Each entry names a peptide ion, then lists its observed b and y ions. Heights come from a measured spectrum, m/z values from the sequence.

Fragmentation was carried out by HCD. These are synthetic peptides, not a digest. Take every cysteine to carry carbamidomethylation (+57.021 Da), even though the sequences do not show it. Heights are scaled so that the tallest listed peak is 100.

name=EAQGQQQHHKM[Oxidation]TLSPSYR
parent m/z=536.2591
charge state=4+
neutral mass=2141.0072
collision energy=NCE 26
mass,relative abundance,label
175.119,2,y1+
201.087,5,b2+
261.637,57,y4++
305.153,11,y5++
329.146,2,b3+
338.182,4,y2+
425.214,17,y3+
458.231,1,y11+++
522.267,100,y4+
543.604,9,y13+++
586.290,5,y14+++
605.297,100,y15+++
609.299,48,y5+
618.314,3,y10++
647.983,25,y16+++
671.662,5,y17+++
722.383,2,y6+
767.365,1,b13++
823.431,2,y7+

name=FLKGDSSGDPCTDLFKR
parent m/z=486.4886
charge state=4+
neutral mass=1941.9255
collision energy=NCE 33
mass,relative abundance,label
175.119,10,y1+
225.645,1,y3++
261.160,5,b2+
281.155,1,b5++
282.187,6,y4++
303.214,5,y2+
324.671,1,b6++
339.700,1,y5++
346.180,30,y8+++
368.187,1,b7++
384.522,1,y9+++
389.255,1,b3+
390.224,4,y6++
396.698,1,b8++
446.276,1,b4+
450.282,8,y3+
454.211,3,b9++
470.239,16,y7++
518.766,100,y8++
561.303,4,b5+
561.598,2,y15+++
563.366,10,y4+
576.279,4,y9++
599.293,2,y16+++
604.790,6,y10++
678.393,10,y5+
691.822,1,y12++
735.367,1,b7+
777.846,2,y14++
779.441,23,y6+
792.389,2,b8+
907.416,4,b9+
939.472,15,y7+
1036.524,4,y8+

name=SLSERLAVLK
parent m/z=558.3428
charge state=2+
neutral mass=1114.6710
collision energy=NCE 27
mass,relative abundance,label
147.113,61,y1+
201.123,13,b2+
260.197,42,y2+
288.155,3,b3+
359.265,9,y3+
379.214,7,b7++
428.748,9,b8++
430.302,3,y4+
458.285,16,y8++
514.827,4,y9++
686.383,3,b6+
699.488,7,y6+
757.420,22,b7+
856.489,100,b8+
915.562,31,y8+
969.573,99,b9+

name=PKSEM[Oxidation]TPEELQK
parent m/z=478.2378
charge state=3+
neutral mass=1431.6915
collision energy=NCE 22
mass,relative abundance,label
147.113,11,y1+
226.155,5,b2+
275.171,3,y2+
295.136,5,b5++
313.187,1,b3+
345.660,32,b6++
372.200,80,y6++
388.255,6,y3+
394.186,3,b7++
422.724,8,y7++
442.230,6,b4+
458.708,7,b8++
517.298,13,y4+
523.229,7,b9++
579.771,6,b10++
589.265,6,b5+
604.279,4,y10++
643.800,8,b11++
646.341,14,y5+
668.327,8,y11++
690.313,24,b6+
743.393,100,y6+
844.441,5,y7+
1045.451,2,b9+

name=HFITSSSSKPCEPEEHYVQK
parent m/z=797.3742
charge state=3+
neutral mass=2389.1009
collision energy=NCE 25
mass,relative abundance,label
285.135,70,b2+
398.219,24,b3+
674.362,14,y5+
681.311,38,b12++
708.317,66,y11++
859.396,16,y14++
902.912,15,y15++
946.428,28,y16++
975.489,15,b9+
996.952,75,y17++
1029.500,21,y8+
1053.494,100,y18++
1058.476,47,b18++
1127.028,51,y19++

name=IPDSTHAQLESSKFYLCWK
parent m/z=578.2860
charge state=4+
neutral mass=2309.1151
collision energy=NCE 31
mass,relative abundance,label
147.113,20,y1+
211.144,8,b2+
326.158,3,b6++
333.192,26,y2+
425.706,8,b8++
458.723,3,y6++
493.223,25,y3+
522.770,9,y7++
566.286,3,y8++
599.631,9,y14+++
606.307,29,y4+
609.802,15,y9++
662.324,17,y16+++
674.324,4,y10++
700.667,44,y17+++
730.866,15,y11++
733.018,100,y18+++
769.370,44,y5+
771.383,11,b14++
794.895,10,y12++
830.414,20,y13++
850.405,10,b8+
898.943,15,y14++
916.439,47,y6+
992.983,11,y16++
1044.534,8,y7+
1050.496,10,y17++
1218.598,8,y9+

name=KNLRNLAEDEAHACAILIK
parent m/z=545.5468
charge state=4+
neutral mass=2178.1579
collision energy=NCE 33
mass,relative abundance,label
147.113,100,y1+
243.145,2,b2+
256.669,2,b4++
260.197,38,y2+
313.690,4,b5++
356.229,13,b3+
359.220,1,y6++
370.232,8,b6++
373.281,14,y3+
394.739,2,y7++
405.751,12,b7++
463.268,24,y8++
464.572,16,b12+++
470.272,5,b8++
486.365,3,y4+
488.251,7,b13+++
498.787,24,y9++
512.330,1,b4+
527.786,19,b9++
556.619,2,y15+++
557.402,6,y5+
563.308,9,y10++
565.274,55,b15+++
592.307,21,b10++
602.969,7,b16+++
608.653,4,y16+++
620.821,10,y11++
626.373,2,b5+
627.826,19,b11++
640.663,1,b17+++
646.347,16,y17+++
678.358,2,b18+++
684.362,60,y18+++
685.343,28,y12++
696.355,8,b12++
717.433,15,y6+
720.861,10,y13++
731.873,6,b13++
739.457,1,b6+
788.470,23,y7+
810.494,2,b7+
811.889,10,b14++
834.425,2,y15++
847.407,39,b15++
903.949,33,b16++
925.529,4,y8+
939.537,2,b8+
960.491,10,b17++
996.566,1,y9+
1054.564,1,b9+
1183.607,1,b10+
1254.644,1,b11+

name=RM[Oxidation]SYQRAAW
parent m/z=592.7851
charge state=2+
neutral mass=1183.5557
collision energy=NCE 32
mass,relative abundance,label
205.097,100,y1+
276.134,53,y2+
341.652,7,b5++
419.703,47,b6++
441.217,11,y7++
455.222,12,b7++
490.740,28,b8++
503.272,12,y4+
554.239,26,b4+
631.331,13,y5+
682.298,11,b5+
794.394,45,y6+
881.426,74,y7+
1028.462,19,y8+

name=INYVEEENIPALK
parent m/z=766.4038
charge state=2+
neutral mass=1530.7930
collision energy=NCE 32
mass,relative abundance,label
147.113,6,y1+
228.134,75,b2+
260.197,9,y2+
331.234,3,y3+
391.198,39,b3+
428.287,100,y4+
490.266,3,b4+
541.371,7,y5+
655.414,5,y6+
748.351,5,b6+
784.456,7,y7+
877.394,3,b7+
913.499,13,y8+
991.437,2,b8+
1042.542,30,y9+
1104.521,2,b9+
1141.610,13,y10+
1304.673,9,y11+
1418.716,2,y12+

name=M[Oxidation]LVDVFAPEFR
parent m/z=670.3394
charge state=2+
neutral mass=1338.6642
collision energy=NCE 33
mass,relative abundance,label
175.119,17,y1+
261.127,46,b2+
322.187,12,y2+
360.195,52,b3+
475.222,14,b4+
548.283,22,y4+
619.320,26,y5+
766.388,62,y6+
865.457,26,y7+
980.484,100,y8+
1079.552,26,y9+
1192.636,6,y10+

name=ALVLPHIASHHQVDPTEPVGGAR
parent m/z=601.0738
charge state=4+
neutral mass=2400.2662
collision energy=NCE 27
mass,relative abundance,label
175.119,4,y1+
185.128,20,b2+
278.664,100,y6++
284.197,17,b3+
303.178,5,y3+
360.199,51,y4+
397.281,3,b4+
459.267,22,y5+
506.944,2,b14+++
556.320,84,y6+
652.865,3,b12++
669.005,11,y19+++
685.363,9,y7+
702.399,9,b13++
719.380,2,b21+++
739.722,6,y21+++
759.912,33,b14++
786.410,7,y8+
808.439,7,b15++
829.406,3,y16++
858.963,15,b16++
923.484,48,b17++
954.477,31,y18++